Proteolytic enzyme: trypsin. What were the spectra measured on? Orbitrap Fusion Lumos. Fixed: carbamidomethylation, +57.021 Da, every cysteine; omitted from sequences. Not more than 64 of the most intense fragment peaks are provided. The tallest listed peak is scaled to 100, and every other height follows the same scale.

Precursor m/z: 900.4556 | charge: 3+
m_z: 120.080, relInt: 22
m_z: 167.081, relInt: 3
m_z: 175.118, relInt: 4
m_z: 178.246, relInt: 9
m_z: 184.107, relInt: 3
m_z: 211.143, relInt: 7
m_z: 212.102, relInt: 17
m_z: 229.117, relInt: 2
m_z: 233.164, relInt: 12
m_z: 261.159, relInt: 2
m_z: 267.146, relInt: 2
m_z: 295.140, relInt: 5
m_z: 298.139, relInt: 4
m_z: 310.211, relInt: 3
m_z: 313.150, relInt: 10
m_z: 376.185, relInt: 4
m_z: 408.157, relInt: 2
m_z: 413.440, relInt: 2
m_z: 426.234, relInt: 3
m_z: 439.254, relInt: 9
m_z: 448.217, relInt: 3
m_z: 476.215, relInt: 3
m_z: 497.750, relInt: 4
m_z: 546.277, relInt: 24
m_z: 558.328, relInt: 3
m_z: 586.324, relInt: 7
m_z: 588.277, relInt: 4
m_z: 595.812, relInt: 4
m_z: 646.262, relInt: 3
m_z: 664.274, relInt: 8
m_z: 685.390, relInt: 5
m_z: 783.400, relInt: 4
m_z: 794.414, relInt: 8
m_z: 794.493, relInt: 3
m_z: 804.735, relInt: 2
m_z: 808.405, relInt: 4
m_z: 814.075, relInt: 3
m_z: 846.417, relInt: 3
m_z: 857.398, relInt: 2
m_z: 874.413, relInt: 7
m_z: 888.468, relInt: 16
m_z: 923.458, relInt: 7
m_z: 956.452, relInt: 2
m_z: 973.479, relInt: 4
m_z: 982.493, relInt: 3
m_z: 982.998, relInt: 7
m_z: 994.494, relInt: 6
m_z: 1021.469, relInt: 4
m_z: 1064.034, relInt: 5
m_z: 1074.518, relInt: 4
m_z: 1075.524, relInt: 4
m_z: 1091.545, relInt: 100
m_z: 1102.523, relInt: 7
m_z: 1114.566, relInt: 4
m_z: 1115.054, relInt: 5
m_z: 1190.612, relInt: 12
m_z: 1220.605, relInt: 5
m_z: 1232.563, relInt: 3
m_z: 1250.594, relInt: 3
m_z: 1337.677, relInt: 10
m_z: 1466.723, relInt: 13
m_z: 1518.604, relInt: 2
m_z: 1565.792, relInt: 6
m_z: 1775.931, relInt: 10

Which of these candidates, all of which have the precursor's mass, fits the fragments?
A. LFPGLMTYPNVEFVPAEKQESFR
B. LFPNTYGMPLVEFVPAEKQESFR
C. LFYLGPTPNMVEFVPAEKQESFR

B, namely LFPNTYGMPLVEFVPAEKQESFR. b and y ions matched to peaks: 14 for A, 19 for B and 14 for C.

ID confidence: near certain, 99%
Assigned peaks:
imm. F: 120.080
y1: 175.118
int PN-CO: 184.107
int PL: 211.143
int PN: 212.102
int VE: 229.117
a2: 233.164
b2: 261.159
int PNT-H2O: 295.140
int PAE: 298.139
int PLV: 310.211
int PNT: 313.150
int VEF: 376.185
int PAEK: 426.234
int PLVE: 439.254
int PNTY: 476.215
y8^2+: 497.750
y9^2+: 546.277
int PLVEF: 586.324
y10^2+: 595.812
int PNTYGM: 664.274
int PLVEFV: 685.390
y13^2+: 783.400
y6: 794.414
y15^2+: 888.468
y7: 923.458
y17^2+: 982.493
y17^2+ M+1: 982.998
y8: 994.494
b9: 1021.469
y18^2+: 1064.034
y9-NH3: 1074.518
y9-NH3 M+1: 1075.524
y9: 1091.545
y10: 1190.612
y11: 1337.677
y12: 1466.723
y13: 1565.792
y15: 1775.931